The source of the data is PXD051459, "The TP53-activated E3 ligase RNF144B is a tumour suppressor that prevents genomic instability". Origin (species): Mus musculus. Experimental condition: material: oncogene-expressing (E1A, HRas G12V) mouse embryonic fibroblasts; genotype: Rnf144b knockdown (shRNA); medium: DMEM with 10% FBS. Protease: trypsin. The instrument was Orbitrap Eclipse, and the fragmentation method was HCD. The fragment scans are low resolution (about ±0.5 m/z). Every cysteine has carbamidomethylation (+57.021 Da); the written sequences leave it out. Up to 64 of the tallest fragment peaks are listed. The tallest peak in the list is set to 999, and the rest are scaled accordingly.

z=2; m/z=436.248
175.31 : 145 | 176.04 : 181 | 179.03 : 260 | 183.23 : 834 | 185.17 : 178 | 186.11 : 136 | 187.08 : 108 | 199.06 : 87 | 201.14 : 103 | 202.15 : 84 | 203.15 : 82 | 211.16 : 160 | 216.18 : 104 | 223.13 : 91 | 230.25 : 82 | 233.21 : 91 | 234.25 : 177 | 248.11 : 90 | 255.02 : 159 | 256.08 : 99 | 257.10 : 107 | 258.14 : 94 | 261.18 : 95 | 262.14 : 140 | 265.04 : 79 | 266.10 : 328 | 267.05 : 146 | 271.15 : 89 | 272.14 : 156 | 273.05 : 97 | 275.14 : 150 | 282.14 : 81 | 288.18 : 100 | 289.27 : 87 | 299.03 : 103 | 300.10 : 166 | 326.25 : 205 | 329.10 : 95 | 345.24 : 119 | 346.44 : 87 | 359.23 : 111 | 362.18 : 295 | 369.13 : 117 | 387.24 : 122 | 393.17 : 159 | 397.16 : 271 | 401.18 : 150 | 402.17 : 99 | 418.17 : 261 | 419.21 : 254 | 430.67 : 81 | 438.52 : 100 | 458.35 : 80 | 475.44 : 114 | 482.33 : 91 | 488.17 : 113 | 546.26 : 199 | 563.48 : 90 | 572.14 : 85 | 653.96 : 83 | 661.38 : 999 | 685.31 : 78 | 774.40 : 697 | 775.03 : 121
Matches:
* PLDAISQK	near certain, 99%
PTMs: none; Formula: C38H66N10O13; Monoisotopic mass: 870.4811 Da; Explained intensity: 37%; Source protein: Brefeldin A-inhibited guanine nucleotide-exchange protein 1 (Arfgef1, G3X9K3); Residues: 1558-1565; Precursor neutral mass: 870.481 Da
Assigned peaks: {"a2": 183.23, "b2": 211.16, "y2-H2O": 257.10, "y2": 275.14, "b3": 326.25, "y3": 362.18, "b4": 397.16, "y5": 546.26, "y6": 661.38, "y7": 774.40}